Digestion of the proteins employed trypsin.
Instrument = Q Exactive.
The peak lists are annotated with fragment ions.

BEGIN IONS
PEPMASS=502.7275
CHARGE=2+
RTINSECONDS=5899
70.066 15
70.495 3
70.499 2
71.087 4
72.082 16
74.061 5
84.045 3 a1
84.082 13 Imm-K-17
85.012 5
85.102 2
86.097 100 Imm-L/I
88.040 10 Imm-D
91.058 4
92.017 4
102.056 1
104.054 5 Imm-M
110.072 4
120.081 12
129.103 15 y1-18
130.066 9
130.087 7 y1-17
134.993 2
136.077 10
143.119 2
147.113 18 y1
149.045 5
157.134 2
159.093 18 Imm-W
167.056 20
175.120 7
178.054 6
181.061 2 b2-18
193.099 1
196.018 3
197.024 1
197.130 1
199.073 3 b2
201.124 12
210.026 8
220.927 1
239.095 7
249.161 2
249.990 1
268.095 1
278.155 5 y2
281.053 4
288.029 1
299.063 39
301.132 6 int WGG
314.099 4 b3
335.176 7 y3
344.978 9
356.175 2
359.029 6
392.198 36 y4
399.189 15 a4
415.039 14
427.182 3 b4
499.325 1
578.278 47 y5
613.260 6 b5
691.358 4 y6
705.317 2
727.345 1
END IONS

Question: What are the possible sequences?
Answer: [Gln->pyro-Glu]-QSDIWGGMK
Confidence: 0.99

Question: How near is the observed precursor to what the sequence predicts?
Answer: Since the calculated m/z is 502.7289, the error works out to -2.9 ppm.

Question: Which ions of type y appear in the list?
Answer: y1, y2, y3, y4, y5 and y6.